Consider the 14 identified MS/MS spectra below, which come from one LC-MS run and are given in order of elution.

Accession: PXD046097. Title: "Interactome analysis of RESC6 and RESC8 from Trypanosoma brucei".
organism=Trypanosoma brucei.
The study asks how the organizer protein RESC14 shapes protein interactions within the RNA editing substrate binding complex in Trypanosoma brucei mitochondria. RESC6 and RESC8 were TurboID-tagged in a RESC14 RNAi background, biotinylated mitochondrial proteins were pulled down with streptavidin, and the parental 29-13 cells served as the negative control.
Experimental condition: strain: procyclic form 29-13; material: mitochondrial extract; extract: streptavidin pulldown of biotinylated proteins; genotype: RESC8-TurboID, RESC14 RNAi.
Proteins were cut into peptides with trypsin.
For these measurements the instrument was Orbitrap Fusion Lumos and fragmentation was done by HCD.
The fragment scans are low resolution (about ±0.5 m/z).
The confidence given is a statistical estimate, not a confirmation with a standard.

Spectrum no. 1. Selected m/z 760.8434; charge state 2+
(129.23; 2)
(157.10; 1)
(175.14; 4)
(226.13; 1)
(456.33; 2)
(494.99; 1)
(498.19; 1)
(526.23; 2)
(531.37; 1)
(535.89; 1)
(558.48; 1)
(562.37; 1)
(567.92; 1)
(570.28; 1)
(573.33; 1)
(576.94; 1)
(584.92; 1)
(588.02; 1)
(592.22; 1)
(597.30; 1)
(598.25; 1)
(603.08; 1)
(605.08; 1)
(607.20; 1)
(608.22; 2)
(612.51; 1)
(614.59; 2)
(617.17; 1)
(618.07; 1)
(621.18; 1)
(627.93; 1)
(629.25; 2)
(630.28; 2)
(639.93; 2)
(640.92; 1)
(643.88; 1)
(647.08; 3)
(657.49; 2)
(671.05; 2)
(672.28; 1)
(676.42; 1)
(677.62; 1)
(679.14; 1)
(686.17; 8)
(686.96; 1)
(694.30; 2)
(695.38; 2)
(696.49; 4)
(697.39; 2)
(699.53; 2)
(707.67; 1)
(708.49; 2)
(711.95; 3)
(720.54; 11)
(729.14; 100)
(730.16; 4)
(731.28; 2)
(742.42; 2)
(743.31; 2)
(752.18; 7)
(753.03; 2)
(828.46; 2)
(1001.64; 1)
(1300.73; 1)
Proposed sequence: RAVENEEM[Oxidation]QNER
Confidence: fairly confident, 90%
Could also be: -
Precursor error: +2.4 ppm
Intensity explained: 7%
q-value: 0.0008
Marked peaks:
parent-H2O++ 752.18
y1 175.14
b4 456.33
b6 699.53
b7 828.46

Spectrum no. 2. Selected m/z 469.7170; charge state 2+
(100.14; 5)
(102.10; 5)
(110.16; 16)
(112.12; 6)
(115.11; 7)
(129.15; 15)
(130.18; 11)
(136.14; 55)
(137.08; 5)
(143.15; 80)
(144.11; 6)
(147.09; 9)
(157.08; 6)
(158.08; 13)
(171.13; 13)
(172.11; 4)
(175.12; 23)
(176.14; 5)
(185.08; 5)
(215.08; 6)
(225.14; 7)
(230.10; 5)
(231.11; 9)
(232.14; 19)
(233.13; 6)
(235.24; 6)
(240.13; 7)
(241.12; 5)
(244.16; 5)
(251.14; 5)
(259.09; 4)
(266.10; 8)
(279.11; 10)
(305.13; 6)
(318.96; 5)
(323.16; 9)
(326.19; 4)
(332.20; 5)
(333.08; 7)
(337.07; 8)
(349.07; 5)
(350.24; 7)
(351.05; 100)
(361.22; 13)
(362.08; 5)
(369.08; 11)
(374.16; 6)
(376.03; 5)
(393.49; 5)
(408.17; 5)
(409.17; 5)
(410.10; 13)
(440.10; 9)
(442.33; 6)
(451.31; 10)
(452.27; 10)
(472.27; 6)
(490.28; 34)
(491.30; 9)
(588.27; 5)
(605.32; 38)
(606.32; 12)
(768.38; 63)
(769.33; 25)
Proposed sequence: AVYDEEGR
Confidence: confident, 99%
Could also be: -
Precursor error: +5.7 ppm
Intensity explained: 48%
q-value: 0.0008
Marked peaks:
a2 143.15
y6 768.38
immonium Y 136.14
y5 605.32
y4 490.28
y6 isotope 769.33
y1 175.12
y2 232.14
y3 361.22
b2 171.13
y1-NH3 158.08
y5 isotope 606.32
y4 isotope 491.30
y4-H2O 472.27
y5-NH3 588.27

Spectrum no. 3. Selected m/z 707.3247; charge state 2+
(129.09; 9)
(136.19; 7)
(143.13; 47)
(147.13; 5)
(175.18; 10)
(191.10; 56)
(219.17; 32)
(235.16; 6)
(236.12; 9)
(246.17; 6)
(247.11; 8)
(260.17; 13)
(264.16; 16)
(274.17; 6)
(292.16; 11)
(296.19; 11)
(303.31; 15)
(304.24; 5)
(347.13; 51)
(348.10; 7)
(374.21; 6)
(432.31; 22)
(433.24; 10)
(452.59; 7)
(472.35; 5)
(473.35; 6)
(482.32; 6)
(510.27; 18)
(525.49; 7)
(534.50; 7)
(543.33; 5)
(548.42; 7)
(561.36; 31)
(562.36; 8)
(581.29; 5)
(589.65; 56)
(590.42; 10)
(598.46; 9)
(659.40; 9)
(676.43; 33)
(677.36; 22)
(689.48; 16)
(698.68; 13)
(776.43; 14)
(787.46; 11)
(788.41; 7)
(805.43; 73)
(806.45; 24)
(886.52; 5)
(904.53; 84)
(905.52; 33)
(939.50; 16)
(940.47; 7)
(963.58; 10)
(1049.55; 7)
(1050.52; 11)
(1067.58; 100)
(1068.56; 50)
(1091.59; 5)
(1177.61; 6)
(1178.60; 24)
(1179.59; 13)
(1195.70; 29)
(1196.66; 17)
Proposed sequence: SMQYVEDEERK
Confidence: confident, 99%
Could also be: -
Precursor error: +7.5 ppm
Intensity explained: 70%
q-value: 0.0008
Marked peaks:
y8 1067.58
y7 904.53
y6 805.43
a2 191.10
b3 347.13
y8 isotope 1068.56
y5 676.43
y7 isotope 905.52
b2 219.17
y4 561.36
y9 1195.70
y6 isotope 806.45
y9-NH3 1178.60
y3 432.31
b4 510.27
y9 isotope 1196.66
y2 303.31
parent-H2O++ 698.68
y9-NH3 isotope 1179.59
y6-H2O 787.46
y8-NH3 1050.52
y1-H2O 129.09
y9++ 598.46
y5-NH3 659.40
y4 isotope 562.36
y8++ 534.50
immonium Y 136.19
y8-H2O 1049.55
y8-H2O++ 525.49
a4 482.32
y9-H2O 1177.61
y4-H2O 543.33
y7-H2O 886.52
a5 581.29
y1 147.13

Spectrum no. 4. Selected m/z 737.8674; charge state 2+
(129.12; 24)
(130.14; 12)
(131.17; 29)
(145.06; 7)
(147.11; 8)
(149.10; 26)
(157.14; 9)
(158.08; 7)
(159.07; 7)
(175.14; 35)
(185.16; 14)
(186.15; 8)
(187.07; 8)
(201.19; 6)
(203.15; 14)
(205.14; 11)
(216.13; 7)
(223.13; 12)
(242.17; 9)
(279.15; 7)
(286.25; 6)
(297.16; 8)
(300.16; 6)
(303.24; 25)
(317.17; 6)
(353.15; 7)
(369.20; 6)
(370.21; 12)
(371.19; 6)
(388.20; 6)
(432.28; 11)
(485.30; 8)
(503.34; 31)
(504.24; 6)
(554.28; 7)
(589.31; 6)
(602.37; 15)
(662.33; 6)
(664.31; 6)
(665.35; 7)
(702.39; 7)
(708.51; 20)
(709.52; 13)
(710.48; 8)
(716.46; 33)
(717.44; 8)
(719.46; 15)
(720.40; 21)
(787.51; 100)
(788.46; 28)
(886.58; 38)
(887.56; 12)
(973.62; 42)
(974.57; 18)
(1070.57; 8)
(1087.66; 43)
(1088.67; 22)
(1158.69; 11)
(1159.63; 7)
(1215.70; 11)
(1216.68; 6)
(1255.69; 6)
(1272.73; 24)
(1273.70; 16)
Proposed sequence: TTGGANSVANVAEQR
Confidence: confident, 99%
Could also be: -
Precursor error: +2.1 ppm
Intensity explained: 67%
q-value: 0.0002
Marked peaks:
y7 787.51
y10 1087.66
y9 973.62
y8 886.58
y1 or a2 175.14
y6 716.46
y4 503.34
y7 isotope 788.46
y2 303.24
y13 1272.73
y10 isotope 1088.67
y9 isotope 974.57
y13 isotope 1273.70
y5 602.37
b2 203.15
b2-H2O 185.16
b5-H2O 370.21
y8 isotope 887.56
y11 1158.69
y12 1215.70
y3 432.28
y1-H2O 157.14
b3-H2O 242.17
y6 isotope 717.44
b6-NH3 or y4-H2O 485.30
y10-NH3 1070.57
y11 isotope 1159.63
b4 317.17
y12 isotope 1216.68
b4-NH3 300.16
b7 589.31
y4 isotope 504.24
y13-NH3 1255.69
y2-NH3 286.25
b5 388.20

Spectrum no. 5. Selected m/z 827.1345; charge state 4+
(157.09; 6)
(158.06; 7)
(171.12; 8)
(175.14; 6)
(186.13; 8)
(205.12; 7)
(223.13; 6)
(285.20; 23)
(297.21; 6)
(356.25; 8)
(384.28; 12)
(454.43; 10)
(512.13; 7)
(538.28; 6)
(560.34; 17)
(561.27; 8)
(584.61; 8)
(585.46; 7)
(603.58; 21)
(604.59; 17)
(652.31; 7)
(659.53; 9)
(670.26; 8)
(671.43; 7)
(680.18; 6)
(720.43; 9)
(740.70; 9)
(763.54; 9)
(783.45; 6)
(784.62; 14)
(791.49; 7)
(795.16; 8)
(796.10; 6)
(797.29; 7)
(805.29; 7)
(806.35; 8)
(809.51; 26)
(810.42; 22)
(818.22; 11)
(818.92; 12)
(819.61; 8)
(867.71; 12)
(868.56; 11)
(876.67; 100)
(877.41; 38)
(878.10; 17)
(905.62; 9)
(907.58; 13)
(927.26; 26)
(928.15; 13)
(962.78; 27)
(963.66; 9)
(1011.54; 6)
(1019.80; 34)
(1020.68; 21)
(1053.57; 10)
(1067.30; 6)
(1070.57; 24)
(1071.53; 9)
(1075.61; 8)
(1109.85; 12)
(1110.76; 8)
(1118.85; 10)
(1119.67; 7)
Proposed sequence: VGQVGNGGDGDNPTNATPSETEADDAHGLTRPR
Confidence: fairly confident, 90%
Could also be: -
Precursor error: +4.5 ppm
Intensity explained: 37%
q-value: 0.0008
Marked peaks:
y16++ 876.67
y19++ 1019.80
y18++ 962.78
y17++ 927.26
b3 285.20
y14++ 784.62
y8 907.58
b4 384.28
y21++ 1118.85
y8++ 454.43
b12-NH3 1053.57
a4 356.25
b8-NH3 652.31
y1-NH3 158.06
b6-NH3 538.28
y1 175.14

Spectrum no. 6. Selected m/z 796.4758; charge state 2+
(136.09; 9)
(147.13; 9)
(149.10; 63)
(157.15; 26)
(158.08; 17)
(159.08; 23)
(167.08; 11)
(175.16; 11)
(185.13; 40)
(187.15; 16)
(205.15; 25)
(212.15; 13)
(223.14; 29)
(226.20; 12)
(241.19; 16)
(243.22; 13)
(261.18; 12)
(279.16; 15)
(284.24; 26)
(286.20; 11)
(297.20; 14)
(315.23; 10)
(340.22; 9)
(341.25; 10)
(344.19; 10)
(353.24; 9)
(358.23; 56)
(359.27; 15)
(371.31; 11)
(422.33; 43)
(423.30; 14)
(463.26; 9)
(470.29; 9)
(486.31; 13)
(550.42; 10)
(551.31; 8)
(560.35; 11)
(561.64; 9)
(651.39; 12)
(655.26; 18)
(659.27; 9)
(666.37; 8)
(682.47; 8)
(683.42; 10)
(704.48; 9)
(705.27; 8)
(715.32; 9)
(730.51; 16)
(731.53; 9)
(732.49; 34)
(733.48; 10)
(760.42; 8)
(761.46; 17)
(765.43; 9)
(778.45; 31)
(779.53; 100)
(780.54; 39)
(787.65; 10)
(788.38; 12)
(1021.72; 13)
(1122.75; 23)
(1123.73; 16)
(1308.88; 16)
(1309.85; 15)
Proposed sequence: AIVWTNKPPVKPNK
Confidence: confident, 99%
Could also be: -
Precursor error: +7.8 ppm
Intensity explained: 46%
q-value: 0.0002
Marked peaks:
y7 779.53
y3 358.23
b2 185.13
y7 isotope 780.54
a2 157.15
b3 284.24
y10 1122.75
immonium W 159.08
y11 1308.88
y10 isotope 1123.73
y11 isotope 1309.85
y3 isotope 359.27
y4 486.31
y2-H2O 243.22
y9 1021.72
y2 261.18
b2-H2O 167.08
parent-H2O++ 787.65
y3-NH3 341.25
b4 470.29
y3-H2O 340.22
y12++ 704.48
y1 147.13
y6 682.47

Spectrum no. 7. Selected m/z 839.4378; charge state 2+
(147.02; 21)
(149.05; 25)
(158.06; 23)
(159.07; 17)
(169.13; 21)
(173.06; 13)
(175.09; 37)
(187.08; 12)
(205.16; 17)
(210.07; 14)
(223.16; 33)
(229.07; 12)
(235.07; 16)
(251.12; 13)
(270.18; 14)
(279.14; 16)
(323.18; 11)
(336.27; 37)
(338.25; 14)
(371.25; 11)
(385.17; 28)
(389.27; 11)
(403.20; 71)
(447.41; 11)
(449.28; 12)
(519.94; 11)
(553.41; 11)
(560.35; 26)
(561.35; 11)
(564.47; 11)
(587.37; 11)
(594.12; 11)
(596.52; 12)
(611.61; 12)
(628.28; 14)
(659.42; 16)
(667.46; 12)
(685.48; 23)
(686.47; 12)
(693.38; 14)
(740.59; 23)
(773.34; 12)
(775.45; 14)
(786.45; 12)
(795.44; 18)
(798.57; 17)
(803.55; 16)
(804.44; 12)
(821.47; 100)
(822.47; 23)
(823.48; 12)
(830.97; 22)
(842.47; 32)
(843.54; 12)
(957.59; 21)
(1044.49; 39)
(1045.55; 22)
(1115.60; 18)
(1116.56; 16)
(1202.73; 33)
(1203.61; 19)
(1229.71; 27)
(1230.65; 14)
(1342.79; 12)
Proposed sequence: VVHLSDNDLGPQGAQK
Confidence: confident, 99%
Could also be: -
Precursor error: +7.7 ppm
Intensity explained: 23%
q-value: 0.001
Marked peaks:
y4 403.20
b3 336.27
y12 1229.71
y14++ 740.59
y7 685.48
y1 147.02
y8 798.57
y6 628.28
y12 isotope 1230.65
y13 1342.79
y7 isotope 686.47
b4 449.28
y7-H2O 667.46

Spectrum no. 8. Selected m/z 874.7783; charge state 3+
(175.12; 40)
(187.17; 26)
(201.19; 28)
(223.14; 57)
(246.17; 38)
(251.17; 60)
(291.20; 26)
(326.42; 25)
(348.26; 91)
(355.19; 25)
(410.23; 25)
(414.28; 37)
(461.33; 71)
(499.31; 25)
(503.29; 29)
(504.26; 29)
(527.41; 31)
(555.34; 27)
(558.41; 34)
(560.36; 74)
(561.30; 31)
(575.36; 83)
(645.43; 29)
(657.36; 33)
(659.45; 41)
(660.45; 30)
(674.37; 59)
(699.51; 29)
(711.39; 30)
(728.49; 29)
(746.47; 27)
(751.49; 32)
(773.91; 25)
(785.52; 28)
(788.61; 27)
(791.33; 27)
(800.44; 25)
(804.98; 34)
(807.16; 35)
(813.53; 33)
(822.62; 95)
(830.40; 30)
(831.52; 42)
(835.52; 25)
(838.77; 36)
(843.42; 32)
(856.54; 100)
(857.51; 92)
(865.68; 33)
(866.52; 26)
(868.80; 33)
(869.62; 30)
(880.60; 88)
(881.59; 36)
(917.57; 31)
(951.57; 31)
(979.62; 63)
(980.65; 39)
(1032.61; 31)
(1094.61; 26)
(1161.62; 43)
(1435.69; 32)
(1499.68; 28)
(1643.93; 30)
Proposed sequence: IRDGLPVEVPQEKEDEQTNVNGR
Confidence: confident, 99%
Could also be: -
Precursor error: +3.3 ppm
Intensity explained: 27%
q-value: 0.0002
Marked peaks:
y14++ 822.62
b8 880.60
b9 979.62
y10 1161.62
y1 175.12
b9 isotope 980.65
b8 isotope 881.59
parent-H2O+++ 868.80
b7 751.49
y9 or b18++ 1032.61
y8 917.57
y14 1643.93
y11++ 645.43
y21+++ 785.52
y7 788.61
b5 555.34
y13++ 773.91

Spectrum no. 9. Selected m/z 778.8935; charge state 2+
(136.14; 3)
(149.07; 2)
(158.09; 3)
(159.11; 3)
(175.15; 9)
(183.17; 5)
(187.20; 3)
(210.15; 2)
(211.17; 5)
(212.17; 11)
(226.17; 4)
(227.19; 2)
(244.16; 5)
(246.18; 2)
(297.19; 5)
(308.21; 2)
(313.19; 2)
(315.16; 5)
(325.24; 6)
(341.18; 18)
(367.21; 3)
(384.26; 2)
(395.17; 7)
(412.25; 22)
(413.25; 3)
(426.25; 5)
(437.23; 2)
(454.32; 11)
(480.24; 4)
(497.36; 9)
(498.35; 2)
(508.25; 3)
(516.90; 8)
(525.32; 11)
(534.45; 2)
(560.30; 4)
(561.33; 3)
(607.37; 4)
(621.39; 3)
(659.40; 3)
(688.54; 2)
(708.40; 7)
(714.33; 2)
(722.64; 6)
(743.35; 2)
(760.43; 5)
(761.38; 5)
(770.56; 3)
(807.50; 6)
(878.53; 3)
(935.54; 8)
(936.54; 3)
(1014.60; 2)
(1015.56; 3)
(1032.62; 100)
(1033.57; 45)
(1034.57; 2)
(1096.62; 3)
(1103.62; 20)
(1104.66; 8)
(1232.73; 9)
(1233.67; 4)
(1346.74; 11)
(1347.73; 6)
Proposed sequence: LPNEAPGAVSSMVER
Confidence: confident, 99%
Could also be: -
Precursor error: +3.9 ppm
Intensity explained: 68%
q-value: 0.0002
Marked peaks:
y10 1032.62
y10 isotope 1033.57
y11 1103.62
b4 454.32
b5 525.32
y13 1346.74
a5 497.36
y1 175.15
y12 1232.73
y11 isotope 1104.66
y9 935.54
y10++ 516.90
y6 708.40
b3 325.24
y13 isotope 1347.73
y7 807.50
b2 211.17
a2 183.17
a4 426.25
a3 297.19
y12 isotope 1233.67
b10 936.54
y10-NH3 1015.56
y8 878.53
y5 621.39
b5-NH3 508.25
y1-NH3 158.09
y4 534.45
y10-H2O 1014.60
b3-NH3 308.21
b4-NH3 437.23

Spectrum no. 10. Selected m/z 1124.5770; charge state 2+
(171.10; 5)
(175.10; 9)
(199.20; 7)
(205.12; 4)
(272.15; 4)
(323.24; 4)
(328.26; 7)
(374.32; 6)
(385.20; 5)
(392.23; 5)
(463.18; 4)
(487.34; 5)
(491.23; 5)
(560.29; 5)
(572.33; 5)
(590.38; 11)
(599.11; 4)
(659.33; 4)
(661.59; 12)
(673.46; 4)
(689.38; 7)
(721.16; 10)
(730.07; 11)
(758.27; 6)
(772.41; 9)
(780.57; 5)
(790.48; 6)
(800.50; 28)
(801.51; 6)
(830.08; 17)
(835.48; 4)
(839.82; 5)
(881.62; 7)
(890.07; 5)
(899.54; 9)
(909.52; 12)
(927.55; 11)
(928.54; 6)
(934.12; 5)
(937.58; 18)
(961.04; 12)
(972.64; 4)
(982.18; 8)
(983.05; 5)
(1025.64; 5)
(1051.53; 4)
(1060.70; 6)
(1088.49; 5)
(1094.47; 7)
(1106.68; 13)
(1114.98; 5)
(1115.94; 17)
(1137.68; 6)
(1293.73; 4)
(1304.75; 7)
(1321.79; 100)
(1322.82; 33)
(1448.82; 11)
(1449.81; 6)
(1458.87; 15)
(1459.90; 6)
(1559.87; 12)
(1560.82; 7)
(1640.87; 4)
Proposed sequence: VVEFDVTHPSSIHPSEIAQR
Confidence: confident, 99%
Could also be: -
Precursor error: +4.9 ppm
Intensity explained: 77%
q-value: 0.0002
Marked peaks:
y12 1321.79
y12 isotope 1322.82
y7 800.50
y8 937.58
parent-H2O++ 1115.94
y15++ 830.08
y13 1458.87
b8-H2O 909.52
y14 1559.87
y17++ 961.04
y12++ 661.59
b8 927.55
y13++ 730.07
b5 590.38
b13 1448.82
y13-H2O++ 721.16
y1 175.10
a8 899.54
b7-H2O 772.41
y12-NH3 1304.75
y14 isotope 1560.82
b6 689.38
b3 328.26
b2 199.20
b8 isotope 928.54
y10 1137.68
y7 isotope 801.51
y13 isotope 1459.90
y3 374.32
b7 790.48
b13 isotope 1449.81
y18++ 1025.64
y14++ 780.57
a2 171.10
y4 487.34
b5-H2O 572.33
b12-H2O 1293.73
y15-H2O 1640.87

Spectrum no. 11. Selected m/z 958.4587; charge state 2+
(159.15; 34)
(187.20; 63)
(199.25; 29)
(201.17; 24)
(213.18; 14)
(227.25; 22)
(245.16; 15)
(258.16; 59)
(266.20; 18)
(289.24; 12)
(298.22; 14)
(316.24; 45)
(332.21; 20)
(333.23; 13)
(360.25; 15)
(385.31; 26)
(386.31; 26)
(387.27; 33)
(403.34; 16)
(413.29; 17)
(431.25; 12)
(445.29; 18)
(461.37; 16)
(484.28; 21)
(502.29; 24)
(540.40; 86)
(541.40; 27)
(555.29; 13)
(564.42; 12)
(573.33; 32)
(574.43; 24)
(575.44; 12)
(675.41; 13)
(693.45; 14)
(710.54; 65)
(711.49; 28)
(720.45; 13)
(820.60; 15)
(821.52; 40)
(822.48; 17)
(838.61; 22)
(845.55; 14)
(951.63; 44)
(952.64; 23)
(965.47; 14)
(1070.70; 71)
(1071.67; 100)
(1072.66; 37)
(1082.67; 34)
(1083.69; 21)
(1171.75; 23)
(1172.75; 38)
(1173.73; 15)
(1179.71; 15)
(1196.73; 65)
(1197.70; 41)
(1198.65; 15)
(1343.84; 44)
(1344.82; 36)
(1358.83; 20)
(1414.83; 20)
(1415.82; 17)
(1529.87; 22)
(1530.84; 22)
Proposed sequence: DAAEDAFNMLQGIHQQK
Confidence: confident, 99%
Could also be: -
Precursor error: +7.0 ppm
Intensity explained: 60%
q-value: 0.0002
Marked peaks:
y4 540.40
y6 710.54
y10 1196.73
b2 187.20
b3 258.16
y11 1343.84
y8 951.63
y10 isotope 1197.70
b15++ or y7-NH3 821.52
y11 isotope 1344.82
y9 1082.67
a2 159.15
b4 387.27
b6 573.33
y6 isotope 711.49
y4 isotope 541.40
y3-NH3 386.31
y3-H2O 385.31
b5 502.29
y8 isotope 952.64
y13 1529.87
y7 838.61
y13 isotope 1530.84
y9 isotope 1083.69
b5-H2O 484.28
y12 1414.83
y12 isotope 1415.82
y3 403.34
y10-NH3 1179.71
y7-H2O 820.60
y6-NH3 693.45
b9 965.47
b6-H2O 555.29
b7 720.45

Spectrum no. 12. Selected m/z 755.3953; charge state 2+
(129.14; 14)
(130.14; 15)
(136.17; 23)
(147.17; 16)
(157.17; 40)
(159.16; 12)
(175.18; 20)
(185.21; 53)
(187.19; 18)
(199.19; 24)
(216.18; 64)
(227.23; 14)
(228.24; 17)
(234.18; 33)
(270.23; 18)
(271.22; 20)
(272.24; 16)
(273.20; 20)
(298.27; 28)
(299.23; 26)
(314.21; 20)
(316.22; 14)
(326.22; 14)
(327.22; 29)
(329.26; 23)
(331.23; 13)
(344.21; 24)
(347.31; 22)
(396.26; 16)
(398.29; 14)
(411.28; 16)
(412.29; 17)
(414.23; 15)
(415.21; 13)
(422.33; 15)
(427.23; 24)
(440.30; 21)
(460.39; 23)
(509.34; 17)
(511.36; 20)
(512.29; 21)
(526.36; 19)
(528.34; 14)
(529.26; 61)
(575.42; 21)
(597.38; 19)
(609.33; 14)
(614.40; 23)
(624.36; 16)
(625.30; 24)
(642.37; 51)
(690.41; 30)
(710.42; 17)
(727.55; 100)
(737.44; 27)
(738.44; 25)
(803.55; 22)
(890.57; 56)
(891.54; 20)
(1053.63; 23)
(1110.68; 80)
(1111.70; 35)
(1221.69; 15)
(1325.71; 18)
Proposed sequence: LASQGYSLDDLLSK
Confidence: confident, 99%
Could also be: -
Precursor error: +2.5 ppm
Intensity explained: 42%
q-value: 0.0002
Marked peaks:
y10 1110.68
y2-H2O 216.18
y8 890.57
b2 185.21
a2 157.17
y10 isotope 1111.70
y2 234.18
y6 690.41
y9 1053.63
immonium Y 136.17
y3-H2O 329.26
y4 460.39
y7 803.55
y3 347.31
y5 575.42
b5-NH3 440.30
y8 isotope 891.54
y12 1325.71
y1 147.17
b3 272.24
y11-NH3 1221.69
y1-NH3 130.14
y1-H2O 129.14

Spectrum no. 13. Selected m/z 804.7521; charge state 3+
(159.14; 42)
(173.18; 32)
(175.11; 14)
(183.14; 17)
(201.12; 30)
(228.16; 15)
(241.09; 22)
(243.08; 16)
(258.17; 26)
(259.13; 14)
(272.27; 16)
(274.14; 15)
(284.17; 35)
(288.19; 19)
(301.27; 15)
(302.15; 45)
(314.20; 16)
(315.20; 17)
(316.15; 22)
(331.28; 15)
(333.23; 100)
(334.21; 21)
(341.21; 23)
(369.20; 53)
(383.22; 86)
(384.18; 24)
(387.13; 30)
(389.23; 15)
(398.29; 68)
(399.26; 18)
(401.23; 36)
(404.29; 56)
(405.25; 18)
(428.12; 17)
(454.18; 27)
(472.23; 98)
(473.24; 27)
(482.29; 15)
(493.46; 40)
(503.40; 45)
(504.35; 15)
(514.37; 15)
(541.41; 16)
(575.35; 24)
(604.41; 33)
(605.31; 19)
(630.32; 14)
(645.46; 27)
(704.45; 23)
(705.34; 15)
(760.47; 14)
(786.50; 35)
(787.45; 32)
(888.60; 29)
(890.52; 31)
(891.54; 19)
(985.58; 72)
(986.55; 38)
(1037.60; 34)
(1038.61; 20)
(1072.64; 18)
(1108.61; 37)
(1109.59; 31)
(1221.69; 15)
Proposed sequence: TVAELLNLQSEAASPGADSAVNVR
Confidence: fairly confident, 90%
Could also be: -
Precursor error: +2.2 ppm
Intensity explained: 28%
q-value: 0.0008
Marked peaks:
b4-H2O 383.22
y10 985.58
y10++ 493.46
y10 isotope 986.55
b4 401.23
a2 173.18
b2 201.12
y9 888.60
y6 645.46
b4-H2O isotope 384.18
y11 1072.64
b2-H2O 183.14
b3 272.27
y5-NH3 541.41
y2 274.14
b5 514.37
y7 760.47
y1 175.11

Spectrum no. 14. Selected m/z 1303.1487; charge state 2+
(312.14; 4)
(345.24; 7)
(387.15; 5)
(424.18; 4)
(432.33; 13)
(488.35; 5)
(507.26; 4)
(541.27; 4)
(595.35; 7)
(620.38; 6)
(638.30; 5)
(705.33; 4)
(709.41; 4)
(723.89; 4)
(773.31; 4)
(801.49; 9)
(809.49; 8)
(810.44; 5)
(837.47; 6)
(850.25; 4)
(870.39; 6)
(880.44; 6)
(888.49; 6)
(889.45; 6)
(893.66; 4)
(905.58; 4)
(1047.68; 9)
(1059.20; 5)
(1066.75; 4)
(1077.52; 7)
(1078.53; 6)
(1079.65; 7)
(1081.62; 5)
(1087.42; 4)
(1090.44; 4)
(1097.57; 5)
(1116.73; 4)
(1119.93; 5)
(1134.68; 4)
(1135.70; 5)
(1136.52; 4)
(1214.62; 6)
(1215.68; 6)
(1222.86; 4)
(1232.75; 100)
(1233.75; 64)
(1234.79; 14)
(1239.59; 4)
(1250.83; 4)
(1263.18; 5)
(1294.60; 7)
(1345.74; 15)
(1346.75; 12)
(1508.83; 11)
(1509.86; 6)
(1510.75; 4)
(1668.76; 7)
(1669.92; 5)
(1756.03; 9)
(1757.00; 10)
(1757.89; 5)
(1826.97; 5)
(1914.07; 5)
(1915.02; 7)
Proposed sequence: GLVSFTSSASC[Carbamidomethyl]YLPGPTATLYSPTK
Confidence: confident, 99%
Could also be: -
Precursor error: +1.8 ppm
Intensity explained: 60%
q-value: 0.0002
Marked peaks:
y12 1232.75
y12 isotope 1233.75
y13 1345.74
y4 432.33
y13 isotope 1346.75
y14 1508.83
y16 isotope 1757.00
y16 1756.03
y7 809.49
b11-H2O 1079.65
y3 345.24
y18 isotope 1915.02
y5 595.35
y15 1668.76
y12-H2O 1214.62
y8 880.44
y17 1826.97
y15 isotope 1669.92
y7 isotope 810.44
b11 1097.57
y11 1135.70
y18 1914.07
y11 isotope 1136.52